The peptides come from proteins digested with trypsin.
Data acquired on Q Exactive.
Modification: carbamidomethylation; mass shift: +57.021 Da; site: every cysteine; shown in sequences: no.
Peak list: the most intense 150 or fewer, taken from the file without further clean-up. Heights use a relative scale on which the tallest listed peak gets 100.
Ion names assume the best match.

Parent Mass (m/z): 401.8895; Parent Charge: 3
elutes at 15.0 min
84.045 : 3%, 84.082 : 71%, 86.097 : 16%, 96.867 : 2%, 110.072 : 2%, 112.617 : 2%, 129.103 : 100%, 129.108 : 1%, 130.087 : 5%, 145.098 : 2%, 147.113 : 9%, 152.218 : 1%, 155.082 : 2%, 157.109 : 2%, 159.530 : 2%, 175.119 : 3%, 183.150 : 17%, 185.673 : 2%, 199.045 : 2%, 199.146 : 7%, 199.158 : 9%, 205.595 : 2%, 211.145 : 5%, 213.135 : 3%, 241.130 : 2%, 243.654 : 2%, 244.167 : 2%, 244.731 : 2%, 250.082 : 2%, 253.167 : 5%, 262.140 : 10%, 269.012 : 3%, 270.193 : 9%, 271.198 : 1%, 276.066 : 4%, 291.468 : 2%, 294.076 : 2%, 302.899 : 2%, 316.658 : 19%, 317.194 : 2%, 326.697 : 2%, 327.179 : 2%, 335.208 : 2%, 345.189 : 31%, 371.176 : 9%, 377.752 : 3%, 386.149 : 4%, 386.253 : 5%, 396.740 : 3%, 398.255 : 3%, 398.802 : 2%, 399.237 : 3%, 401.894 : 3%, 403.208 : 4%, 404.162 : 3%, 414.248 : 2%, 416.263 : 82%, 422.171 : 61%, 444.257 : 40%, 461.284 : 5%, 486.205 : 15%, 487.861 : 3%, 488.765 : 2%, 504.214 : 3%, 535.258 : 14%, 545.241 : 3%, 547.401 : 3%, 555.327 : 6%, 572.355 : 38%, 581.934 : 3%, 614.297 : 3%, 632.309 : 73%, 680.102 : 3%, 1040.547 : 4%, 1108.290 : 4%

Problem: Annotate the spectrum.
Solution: 147.113 -> y1 +K | 262.140 -> y2 +D | 422.171 -> y3 +C | 535.258 -> y4 +I | 632.309 -> y5 +P | 316.658 -> y5++ | 345.189 -> b3 +RTS | 444.257 -> b4 +V | 572.355 -> b5 +K | 335.208 -> b6++ +P | 129.103 -> y1-H2O | 130.087 -> y1-NH3 | 404.162 -> y3-H2O | 614.297 -> y5-H2O | 241.130 -> b2-NH3 | 327.179 -> b3-H2O | 555.327 -> b5-NH3 | 326.697 -> b6-NH3++ | 317.194 -> a3 | 416.263 -> a4 | 183.150 -> internal PI-CO | 211.145 -> internal PI | 276.066 -> internal CD | 371.176 -> internal PIC | 486.205 -> internal PICD | 84.082 -> imm(K-NH3) | 86.097 -> imm(L/I)

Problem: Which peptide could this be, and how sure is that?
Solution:
1) RTSVKPICDK, probability 0.99

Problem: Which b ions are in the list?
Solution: b3, b4, b5 and b6.

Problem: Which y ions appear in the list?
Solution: y1, y2, y3, y4 and y5.